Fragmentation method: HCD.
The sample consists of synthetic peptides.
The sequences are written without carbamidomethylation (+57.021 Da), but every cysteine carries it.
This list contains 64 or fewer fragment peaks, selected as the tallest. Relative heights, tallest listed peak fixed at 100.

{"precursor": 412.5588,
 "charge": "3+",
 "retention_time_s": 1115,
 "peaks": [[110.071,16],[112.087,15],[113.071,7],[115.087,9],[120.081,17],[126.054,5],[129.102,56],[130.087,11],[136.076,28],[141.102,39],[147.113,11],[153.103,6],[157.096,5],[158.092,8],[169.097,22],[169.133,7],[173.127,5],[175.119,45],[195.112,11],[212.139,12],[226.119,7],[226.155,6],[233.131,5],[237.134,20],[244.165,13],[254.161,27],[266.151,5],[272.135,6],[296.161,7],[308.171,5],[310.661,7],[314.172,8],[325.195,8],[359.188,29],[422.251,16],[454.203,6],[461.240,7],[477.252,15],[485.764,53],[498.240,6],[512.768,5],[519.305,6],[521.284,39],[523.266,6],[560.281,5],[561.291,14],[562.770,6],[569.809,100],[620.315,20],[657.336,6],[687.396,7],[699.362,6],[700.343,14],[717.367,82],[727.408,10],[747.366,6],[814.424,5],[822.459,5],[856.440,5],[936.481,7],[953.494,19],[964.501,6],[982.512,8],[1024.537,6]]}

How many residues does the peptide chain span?
11 residues.

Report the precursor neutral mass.
In daltons, 1234.655, from (m/z − 1.00728) × 3.

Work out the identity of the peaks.
- y10++, 569.809
- y6, 717.367
- y8++, 485.764
- y1, 175.119
- int. PA-CO, 141.102
- y9++, 521.284
- y6++, 359.188
- Y immonium, 136.076
- int. PR, 254.161
- int. PA, 169.097
- y5, 620.315
- y8-NH3, 953.494
- int. PAPR, 422.251
- y8-NH3++, 477.252
- R-NH3 immonium, 112.087
- y10-NH3++, 561.291
- y6-NH3, 700.343
- b2, 195.112
- y1-NH3, 158.092
- y5++, 310.661
- y9-NH3, 1024.537
- b5, 519.305
- y4, 523.266
- y2-NH3, 272.135
- b3, 266.151
- y7-NH3, 856.440
- y9-NH3++, 512.768

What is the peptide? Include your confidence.
PPAPRPPAYNR
Reliability: secure, 99%
Close rivals: none in contention

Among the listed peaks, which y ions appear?
y1, y4, y5, y6, y8, y9 and y10.

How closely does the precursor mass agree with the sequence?
With a calculated m/z of 412.5596, the error comes to -2.0 ppm.

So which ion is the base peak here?
m/z 569.809 corresponds to y10++, i.e. the last 10 residues (PAPRPPAYNR), charge 2+.